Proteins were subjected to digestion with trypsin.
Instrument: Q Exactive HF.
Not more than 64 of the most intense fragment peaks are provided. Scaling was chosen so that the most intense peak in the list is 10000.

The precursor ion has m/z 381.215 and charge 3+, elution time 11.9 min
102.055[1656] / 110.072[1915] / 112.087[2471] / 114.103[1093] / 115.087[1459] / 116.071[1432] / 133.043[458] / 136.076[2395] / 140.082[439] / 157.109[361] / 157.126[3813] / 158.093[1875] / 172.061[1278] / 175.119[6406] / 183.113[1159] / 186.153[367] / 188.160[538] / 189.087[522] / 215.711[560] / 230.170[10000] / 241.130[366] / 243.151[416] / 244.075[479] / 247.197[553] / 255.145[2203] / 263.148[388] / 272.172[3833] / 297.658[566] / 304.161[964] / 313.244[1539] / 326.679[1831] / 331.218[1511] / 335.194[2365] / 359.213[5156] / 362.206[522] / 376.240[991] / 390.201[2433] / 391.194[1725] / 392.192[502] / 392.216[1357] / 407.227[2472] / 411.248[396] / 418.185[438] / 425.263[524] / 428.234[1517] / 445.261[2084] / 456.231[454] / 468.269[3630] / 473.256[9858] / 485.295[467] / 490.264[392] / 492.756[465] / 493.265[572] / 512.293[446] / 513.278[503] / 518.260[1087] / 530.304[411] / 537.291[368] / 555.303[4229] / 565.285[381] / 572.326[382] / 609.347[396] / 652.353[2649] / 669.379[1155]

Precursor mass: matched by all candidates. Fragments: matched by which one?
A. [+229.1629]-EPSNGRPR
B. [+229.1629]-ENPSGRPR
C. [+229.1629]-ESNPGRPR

B
How many b and y ions match? 6 for A, 10 for B and 6 for C.

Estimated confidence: 0.99
Marked peaks: 230.170 is intact tag, 473.256 is b(2)+, 175.119 is y(1)+, 359.213 is b(1)+, 555.303 is y(5)-NH3+, 272.172 is y(2)+, 468.269 is y(4)-NH3+, 652.353 is y(6)-NH3+, 112.087 is imm R-NH3, 335.194 is y(6)++, 255.145 is y(2)-NH3+, 445.261 is a(2)+, 158.093 is y(1)-NH3+, 326.679 is y(6)-NH3++, 102.055 is imm E, 331.218 is a(1)+, 392.216 is y(7)++, 669.379 is y(6)+, 485.295 is y(4)+, 456.231 is b(2)-NH3+, 243.151 is y(4)++, 411.248 is y(3)-NH3+, 572.326 is y(5)+, 157.109 is y(1)-H2O+